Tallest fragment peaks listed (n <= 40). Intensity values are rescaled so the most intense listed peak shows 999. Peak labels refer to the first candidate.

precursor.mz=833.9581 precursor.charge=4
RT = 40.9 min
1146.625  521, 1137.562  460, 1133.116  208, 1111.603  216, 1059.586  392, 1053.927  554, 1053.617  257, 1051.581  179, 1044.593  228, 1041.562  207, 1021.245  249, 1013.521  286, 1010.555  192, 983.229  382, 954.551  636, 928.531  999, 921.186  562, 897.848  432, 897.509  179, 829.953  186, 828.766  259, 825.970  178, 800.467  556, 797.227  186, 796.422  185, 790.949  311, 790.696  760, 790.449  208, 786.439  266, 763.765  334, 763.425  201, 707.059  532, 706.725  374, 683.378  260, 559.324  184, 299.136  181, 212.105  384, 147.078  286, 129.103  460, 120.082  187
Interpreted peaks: 559.324 = y5, 800.467 = y8, 928.531 = y10, 1111.603 = y22^2, 897.509 = y28^3, 921.186 = y29^3, 983.229 = y31^3, 1021.245 = y32^3, 790.449 = y33^4, 1146.625 = b24^2, 129.103 = y1-18, 147.078 = a2, 299.136 = SPN internal, 790.696 = y33^4 isotope, 790.949 = y33^4 2nd isotope, 897.848 = y28^3 isotope
Rank 1: SSPNSVAGALAGVLRERGGAELQAIGAGALNQAVK
Certainty: 90%
PTMs: none
Elemental formula: C141H242N46O47
Calculated mass: 3331.7960 Da
Error: +2.2 ppm
Protein match: Sporulation stage V, protein S (DEACI_0364, A0A8S0W9C6)
Location: 10-44
Species: Acididesulfobacillus acetoxydans
Measured neutral mass: 3331.803 Da
Order not fixed by the main ion series: S5-V6, G8-V13, L14-A24, G26-A27, G28-L30, N31-K35

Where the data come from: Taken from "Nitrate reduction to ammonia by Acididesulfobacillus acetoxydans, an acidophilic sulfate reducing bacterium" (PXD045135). The sample was obtained from Acididesulfobacillus acetoxydans. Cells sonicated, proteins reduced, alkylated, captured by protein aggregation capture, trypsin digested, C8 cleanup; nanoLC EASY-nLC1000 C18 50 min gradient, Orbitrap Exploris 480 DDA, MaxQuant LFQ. Experimental condition: strain: DSM 29876; material: cells; medium: anoxic basal medium with glycerol and yeast extract; time: mid-exponential phase; treatment: sulfate as electron acceptor (20 mM sulfate). Protein cleavage by trypsin. The peptide ions were fragmented by HCD; the mass spectrometer was Orbitrap Exploris 480.